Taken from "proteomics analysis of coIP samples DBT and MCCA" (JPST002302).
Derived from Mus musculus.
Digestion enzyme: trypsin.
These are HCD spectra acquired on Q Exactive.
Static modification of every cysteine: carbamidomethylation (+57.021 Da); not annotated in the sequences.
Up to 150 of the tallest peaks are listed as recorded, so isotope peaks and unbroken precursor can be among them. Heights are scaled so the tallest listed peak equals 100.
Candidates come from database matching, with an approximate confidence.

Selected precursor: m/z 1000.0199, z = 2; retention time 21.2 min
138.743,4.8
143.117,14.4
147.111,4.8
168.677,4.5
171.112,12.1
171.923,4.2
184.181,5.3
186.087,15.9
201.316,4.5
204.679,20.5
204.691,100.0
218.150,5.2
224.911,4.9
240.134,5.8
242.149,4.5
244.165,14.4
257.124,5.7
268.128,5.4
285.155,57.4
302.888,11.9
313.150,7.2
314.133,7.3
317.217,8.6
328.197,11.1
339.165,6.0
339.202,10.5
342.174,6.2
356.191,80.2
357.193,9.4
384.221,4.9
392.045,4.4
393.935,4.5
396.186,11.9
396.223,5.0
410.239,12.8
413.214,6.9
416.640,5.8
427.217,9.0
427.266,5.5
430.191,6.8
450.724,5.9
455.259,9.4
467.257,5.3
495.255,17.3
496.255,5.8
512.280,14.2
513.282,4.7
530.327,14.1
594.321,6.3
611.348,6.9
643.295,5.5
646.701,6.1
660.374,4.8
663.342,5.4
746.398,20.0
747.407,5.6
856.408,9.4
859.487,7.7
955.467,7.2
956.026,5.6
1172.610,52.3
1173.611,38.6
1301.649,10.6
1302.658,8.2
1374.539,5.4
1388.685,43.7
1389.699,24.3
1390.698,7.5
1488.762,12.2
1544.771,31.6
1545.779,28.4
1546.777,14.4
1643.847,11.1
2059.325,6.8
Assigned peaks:
ion	m/z
y1	147.111
y2	218.150
y3	317.217
y5	530.327
y7	746.398
y8	859.487
y11	1172.610
y12	1301.649
y13	1388.685
y15	1544.771
y16	1643.847
b2	171.112
b3	285.155
b4	356.191
b5	455.259
b6	512.280
b7	611.348
b3-NH3	268.128
b4-NH3	339.165
b6-NH3	495.255
b7-NH3	594.321
a2	143.117
a4	328.197
a5	427.266
internal-NA	186.087
internal-SEP	314.133
internal-NAVG	342.174
internal-VNAV	384.221
internal-PSEI	427.217
internal-SENV	430.191
internal-PSEISE	643.295
b4 isotope	357.193
b6-NH3 isotope	496.255
b6 isotope	513.282
y7 isotope	747.407
y11 isotope	1173.611
y12 isotope	1302.658
y13 isotope	1389.699
y13 2nd isotope	1390.698
y15 isotope	1545.779
y15 2nd isotope	1546.777
Peptide candidates:
1. AVNAVGVSEPSEISENVVAK	99%
Chemical formula: C85H143N23O32
Precursor error: -0.9 ppm
Bonds covered: 14 of 19
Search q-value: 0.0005
Measured neutral mass: 1998.025 Da
Stretches of unproven order: A1-V2, P10-E12, S14-E15, N16-V17